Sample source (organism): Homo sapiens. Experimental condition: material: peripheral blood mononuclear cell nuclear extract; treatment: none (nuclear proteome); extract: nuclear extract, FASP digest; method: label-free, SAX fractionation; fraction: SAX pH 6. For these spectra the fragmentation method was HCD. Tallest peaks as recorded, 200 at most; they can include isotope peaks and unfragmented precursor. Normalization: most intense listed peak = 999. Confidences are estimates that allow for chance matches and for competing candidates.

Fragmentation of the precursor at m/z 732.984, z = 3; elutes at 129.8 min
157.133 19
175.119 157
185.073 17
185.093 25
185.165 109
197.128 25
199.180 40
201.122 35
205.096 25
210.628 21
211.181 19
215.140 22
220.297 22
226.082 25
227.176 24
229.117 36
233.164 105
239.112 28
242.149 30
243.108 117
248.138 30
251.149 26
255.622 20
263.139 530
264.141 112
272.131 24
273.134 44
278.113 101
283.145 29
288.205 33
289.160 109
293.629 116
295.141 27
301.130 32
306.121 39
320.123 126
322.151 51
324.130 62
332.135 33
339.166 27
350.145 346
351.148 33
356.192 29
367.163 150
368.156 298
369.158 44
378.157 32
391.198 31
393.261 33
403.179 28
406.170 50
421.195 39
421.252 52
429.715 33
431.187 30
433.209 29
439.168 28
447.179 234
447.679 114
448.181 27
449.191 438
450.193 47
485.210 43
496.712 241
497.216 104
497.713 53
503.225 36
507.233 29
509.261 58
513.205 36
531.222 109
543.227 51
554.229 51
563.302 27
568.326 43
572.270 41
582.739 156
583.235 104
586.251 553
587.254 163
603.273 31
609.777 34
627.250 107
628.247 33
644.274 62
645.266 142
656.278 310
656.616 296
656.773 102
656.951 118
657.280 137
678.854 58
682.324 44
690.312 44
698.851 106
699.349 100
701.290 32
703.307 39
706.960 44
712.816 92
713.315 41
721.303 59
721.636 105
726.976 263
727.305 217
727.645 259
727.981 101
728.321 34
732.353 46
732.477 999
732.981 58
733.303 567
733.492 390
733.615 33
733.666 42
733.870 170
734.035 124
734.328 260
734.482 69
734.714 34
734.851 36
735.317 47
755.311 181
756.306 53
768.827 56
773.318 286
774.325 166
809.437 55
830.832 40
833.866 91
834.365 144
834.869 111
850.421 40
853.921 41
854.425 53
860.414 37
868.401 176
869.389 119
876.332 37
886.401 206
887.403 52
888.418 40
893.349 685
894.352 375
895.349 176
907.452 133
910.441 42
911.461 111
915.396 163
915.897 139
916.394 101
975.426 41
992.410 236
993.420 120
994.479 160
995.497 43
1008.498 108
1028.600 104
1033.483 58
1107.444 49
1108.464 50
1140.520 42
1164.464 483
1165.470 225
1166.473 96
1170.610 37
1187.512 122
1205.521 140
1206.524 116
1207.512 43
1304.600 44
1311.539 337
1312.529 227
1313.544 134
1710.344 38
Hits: {"ETHYNQLFGDVC[Carbamidomethyl]FHC[Carbamidomethyl]NR": "near certain"}
Modifications: carbamidomethylation on C12 and carbamidomethylation on C15
Chemical formula: C94H133N29O29S2
Monoisotopic mass: 2195.9265 Da
Share of listed intensity explained: 59%
Protein match: LIM and senescent cell antigen-like-containing domain protein 1 (LIMS1, P48059)
Residues: 241-257
Protein's organism: Homo sapiens
Neutral mass: 2195.930 Da
Matched peaks:
- 893.35: y6
- 586.25: y4
- 1164.46: y9
- 449.19: y3
- 894.35: y6 13C
- 350.15: b3-18
- 1311.54: y10
- 656.28: y10^2
- 368.16: b3
- 773.32: b6
- 726.98: precursor-18^3
- 727.65: precursor-18^3 13C2
- 496.71: y7^2
- 992.41: y7
- 447.18: y6^2
- 1165.47: y9 13C
- 727.31: precursor-18^3 13C
- 886.40: b7
- 755.31: b6-18
- 895.35: y6 13C2
- 868.40: b7-18
- 774.33: b6 13C
- 587.25: y4 13C
- 915.40: y14^2
- 175.12: y1
- 582.74: y9^2
- 367.16: y5^2
- 834.37: y13^2 13C
- 645.27: b5
- 1205.52: b10
- 915.90: y14^2 13C
- 320.12: int(FGD)
- 1187.51: b10-18
- 993.42: y7 13C
- 869.39: b7-17
- 243.11: int(NQ)
- 1206.52: b10 13C
- 293.63: y4^2
- 447.68: y6^2 13C
- 834.87: y13^2 13C2
- 531.22: b4
- 289.16: y2
- 627.25: b5-18
- 497.22: y7^2 13C
- 727.98: precursor-18^3 13C3
- 916.39: y14^2 13C2
- 278.11: int(YN)
- 1166.47: y9 13C2
- 712.82: y11^2
- 833.87: y13^2
- 644.27: b11-17^2
- 1033.48: b8
- 732.98: precursor^3
- 497.71: y7^2 13C2
- 756.31: b6-17
- 887.40: b7 13C
- 543.23: int(HYNQ)
- 554.23: y8^2
- 406.17: int(YNQ)
- 1107.44: y8
- 450.19: y3 13C
- 369.16: b3 13C
- 1304.60: b11
- 273.13: int(HY-28)
- 975.43: y15-17^2
- 713.32: y11^2 13C
- 876.33: y6-17
- 503.23: a4
- 513.21: b4-18
- 628.25: b5-18 13C
- 351.15: b3-18 13C
- 378.16: b6-18^2
- 301.13: int(HY)
- 603.27: b10^2
- 242.15: int(QL)
- 356.19: int(NQL)
- 433.21: int(LFGD)
- 239.11: int(TH)
- 448.18: y6^2 13C2
- 205.10: int(FG)
- 272.13: y2-17